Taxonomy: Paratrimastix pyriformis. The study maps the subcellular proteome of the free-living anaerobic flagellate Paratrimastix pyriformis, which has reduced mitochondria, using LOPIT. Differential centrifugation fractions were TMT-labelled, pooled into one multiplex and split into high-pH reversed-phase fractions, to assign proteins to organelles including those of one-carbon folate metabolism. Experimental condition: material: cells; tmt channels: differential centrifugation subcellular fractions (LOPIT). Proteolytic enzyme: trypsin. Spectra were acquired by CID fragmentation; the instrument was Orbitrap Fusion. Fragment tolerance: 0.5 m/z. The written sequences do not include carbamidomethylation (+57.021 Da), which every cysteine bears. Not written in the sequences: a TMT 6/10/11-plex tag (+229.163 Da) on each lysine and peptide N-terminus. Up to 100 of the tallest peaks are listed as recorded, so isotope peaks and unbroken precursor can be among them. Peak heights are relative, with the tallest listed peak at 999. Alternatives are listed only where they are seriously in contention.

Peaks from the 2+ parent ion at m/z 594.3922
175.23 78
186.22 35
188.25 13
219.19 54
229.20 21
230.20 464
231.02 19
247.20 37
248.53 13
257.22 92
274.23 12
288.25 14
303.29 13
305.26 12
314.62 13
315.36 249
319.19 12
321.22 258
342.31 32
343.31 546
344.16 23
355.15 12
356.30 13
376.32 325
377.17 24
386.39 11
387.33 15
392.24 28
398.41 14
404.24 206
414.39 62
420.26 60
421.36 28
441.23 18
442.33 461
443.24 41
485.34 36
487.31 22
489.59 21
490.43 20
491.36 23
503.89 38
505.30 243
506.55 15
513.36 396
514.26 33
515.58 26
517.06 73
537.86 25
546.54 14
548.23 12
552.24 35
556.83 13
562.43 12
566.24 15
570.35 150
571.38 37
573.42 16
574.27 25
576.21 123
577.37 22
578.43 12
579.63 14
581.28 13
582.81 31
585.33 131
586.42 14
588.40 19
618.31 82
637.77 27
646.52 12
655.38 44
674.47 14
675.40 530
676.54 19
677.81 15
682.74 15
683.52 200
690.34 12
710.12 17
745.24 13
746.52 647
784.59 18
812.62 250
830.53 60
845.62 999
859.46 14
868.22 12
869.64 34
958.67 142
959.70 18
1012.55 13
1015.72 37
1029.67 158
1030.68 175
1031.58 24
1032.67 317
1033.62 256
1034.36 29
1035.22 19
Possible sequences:
1. IVAGIEK, probability 99%
Mods: only the fixed ones | Calculated mass: 1186.7691 Da | Precursor error: +0.6 ppm | Explained intensity: 59% | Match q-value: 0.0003 | Protein match: ISWI chromatin-remodeling complex ATPase CHR17 (PAPYR_5612, A0ABQ8UHC0) | Measured neutral mass: 1186.770 Da | Residues whose order the peaks leave open: none
Interpreted peaks: a1 = 315.36, b1 = 343.31, y1 = 376.32, y1 isotope = 377.17, a2 = 414.39, b2 = 442.33, b2 isotope = 443.24, a3 = 485.34, y2-H2O = 487.31, y2 = 505.30, b3 = 513.36, b3 isotope = 514.26, b4 = 570.35, b4 isotope = 571.38, precursor-H2O 2+ = 585.33, y3 = 618.31, y4 = 675.40, y4 isotope = 676.54, b5 = 683.52, y5 = 746.52, b6 = 812.62, y6 = 845.62